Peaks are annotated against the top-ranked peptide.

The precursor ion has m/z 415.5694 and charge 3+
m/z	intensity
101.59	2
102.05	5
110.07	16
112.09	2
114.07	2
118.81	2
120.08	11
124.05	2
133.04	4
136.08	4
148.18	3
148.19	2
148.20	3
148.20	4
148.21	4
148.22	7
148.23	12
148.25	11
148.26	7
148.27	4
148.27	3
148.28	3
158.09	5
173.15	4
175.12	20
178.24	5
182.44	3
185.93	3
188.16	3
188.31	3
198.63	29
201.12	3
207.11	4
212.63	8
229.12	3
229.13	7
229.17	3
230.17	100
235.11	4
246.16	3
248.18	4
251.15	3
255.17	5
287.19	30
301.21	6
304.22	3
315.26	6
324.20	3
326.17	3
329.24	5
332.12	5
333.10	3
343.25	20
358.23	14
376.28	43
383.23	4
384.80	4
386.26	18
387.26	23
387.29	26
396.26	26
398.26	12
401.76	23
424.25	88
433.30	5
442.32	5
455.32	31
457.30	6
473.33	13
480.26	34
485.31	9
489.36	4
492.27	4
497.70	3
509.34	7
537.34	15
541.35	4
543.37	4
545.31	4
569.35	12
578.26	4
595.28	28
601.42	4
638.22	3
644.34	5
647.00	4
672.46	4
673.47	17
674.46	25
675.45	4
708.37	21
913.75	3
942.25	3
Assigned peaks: 230.17 tag ion, 424.25 b2, 480.26 y4, 287.19 b1, 595.28 y5, 396.26 a2, 708.37 y6, 175.12 y1, 110.07 imm H, 537.34 b3, 120.08 imm F, 212.63 b2^2, 229.13 y2-NH3, 509.34 a3, 158.09 y1-NH3, 383.23 b5^2, 578.26 y5-NH3, 246.16 y2, 112.09 imm R-NH3
Proposed sequence: [+229.1629]-GHLLDSFAR
Match confidence: 0.99
Calculated monoisotopic mass: 1243.6876 Da | Share of listed intensity explained: 44% | Backbone bonds with an ion: 7 of 8 | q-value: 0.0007 | From protein: X-prolyl aminopeptidase 1 (XPNPEP1, A0ABI7W044) | Position in protein: 513-521 | Taxon: Felis catus | Precursor neutral mass: 1243.686 Da

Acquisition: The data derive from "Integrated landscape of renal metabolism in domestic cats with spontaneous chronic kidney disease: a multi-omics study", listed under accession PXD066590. The specimen is from Felis catus. Sample conditions: material: kidney medulla. For digestion, trypsin was used. Mass spectrometer used: Orbitrap Fusion Lumos.